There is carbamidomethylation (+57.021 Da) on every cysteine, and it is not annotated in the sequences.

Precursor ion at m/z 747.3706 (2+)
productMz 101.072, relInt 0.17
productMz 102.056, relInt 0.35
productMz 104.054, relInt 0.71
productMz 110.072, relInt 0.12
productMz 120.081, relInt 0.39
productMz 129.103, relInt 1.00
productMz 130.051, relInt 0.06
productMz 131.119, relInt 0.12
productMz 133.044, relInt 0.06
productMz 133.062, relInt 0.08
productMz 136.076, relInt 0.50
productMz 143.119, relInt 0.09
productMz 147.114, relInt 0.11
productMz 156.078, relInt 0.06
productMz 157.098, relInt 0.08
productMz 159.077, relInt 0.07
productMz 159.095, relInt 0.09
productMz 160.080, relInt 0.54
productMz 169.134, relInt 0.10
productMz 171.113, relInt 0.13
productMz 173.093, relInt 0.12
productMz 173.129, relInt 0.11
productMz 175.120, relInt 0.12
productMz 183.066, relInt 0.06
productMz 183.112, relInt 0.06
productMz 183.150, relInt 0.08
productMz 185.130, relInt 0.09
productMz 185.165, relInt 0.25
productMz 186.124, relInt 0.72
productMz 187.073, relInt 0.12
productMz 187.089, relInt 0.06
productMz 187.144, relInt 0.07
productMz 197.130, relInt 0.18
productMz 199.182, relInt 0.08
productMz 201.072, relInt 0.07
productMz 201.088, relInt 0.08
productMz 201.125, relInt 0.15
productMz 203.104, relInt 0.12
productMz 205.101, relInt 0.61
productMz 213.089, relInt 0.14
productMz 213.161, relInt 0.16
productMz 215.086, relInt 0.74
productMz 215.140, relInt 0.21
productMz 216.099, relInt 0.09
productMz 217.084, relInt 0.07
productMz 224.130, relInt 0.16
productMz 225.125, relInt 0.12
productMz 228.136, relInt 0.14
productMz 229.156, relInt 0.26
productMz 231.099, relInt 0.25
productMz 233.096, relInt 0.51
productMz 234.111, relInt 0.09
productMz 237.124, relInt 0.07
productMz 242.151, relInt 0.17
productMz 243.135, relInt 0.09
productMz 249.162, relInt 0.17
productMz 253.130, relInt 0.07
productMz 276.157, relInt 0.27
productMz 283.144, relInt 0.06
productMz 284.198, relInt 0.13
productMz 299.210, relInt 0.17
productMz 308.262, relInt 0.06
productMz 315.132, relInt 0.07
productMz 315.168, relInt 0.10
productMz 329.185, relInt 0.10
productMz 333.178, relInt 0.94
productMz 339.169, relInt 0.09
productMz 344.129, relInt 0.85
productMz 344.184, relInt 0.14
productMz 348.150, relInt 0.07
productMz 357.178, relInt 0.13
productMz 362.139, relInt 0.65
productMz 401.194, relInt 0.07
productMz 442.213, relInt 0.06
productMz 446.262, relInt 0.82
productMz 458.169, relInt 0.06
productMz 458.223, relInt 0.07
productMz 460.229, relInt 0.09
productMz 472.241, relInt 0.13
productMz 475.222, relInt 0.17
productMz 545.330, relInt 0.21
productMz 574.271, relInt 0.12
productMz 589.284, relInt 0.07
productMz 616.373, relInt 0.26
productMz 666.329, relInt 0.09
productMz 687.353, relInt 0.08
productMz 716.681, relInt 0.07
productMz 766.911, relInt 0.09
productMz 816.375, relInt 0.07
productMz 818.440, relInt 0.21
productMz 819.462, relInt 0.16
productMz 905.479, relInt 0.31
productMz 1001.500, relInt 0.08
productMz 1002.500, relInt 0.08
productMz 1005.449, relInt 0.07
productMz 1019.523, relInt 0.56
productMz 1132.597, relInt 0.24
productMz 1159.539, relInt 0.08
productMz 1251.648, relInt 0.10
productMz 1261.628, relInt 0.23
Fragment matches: imm. E 102.06, imm. M 104.05, y1-H2O 130.05, internal AV-CO 143.12, internal SA 159.08, internal AV 171.11, internal VL-CO 185.17, internal GK 186.12, internal TE-CO 203.10, a2 205.10, internal TE-H2O 213.09, internal VL 213.16, b2-H2O 215.09, internal EL-CO 215.14, internal EL-H2O 225.13, internal LN 228.14, internal TE 231.10, b2 233.10, internal EL 243.14, y2 276.16, internal AVL 284.20, internal LGK 299.21, y3-H2O 315.17, y3 333.18, internal ELN-H2O 339.17, b3-H2O 344.13, internal TEL 344.18, internal ELN 357.18, b3 362.14, y4 446.26, internal TELN 458.22, b4 475.22, y5 545.33, y6 616.37, y8 818.44, y9 905.48, y10-H2O 1001.50, y10-NH3 1002.50, y10 1019.52, y11 1132.60
Candidate peptides: {"MTELNSAMAVLGKE": 0.99}
Modifications: none
Elemental formula: C62H108N16O22S2
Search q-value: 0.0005
Neutral mass: 1492.727 Da
Cleavage: one end was not made by the enzyme

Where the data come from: Taxon: Marchantia polymorpha. Protease: trypsin. Fragmentation was carried out by HCD, with Q Exactive as the instrument.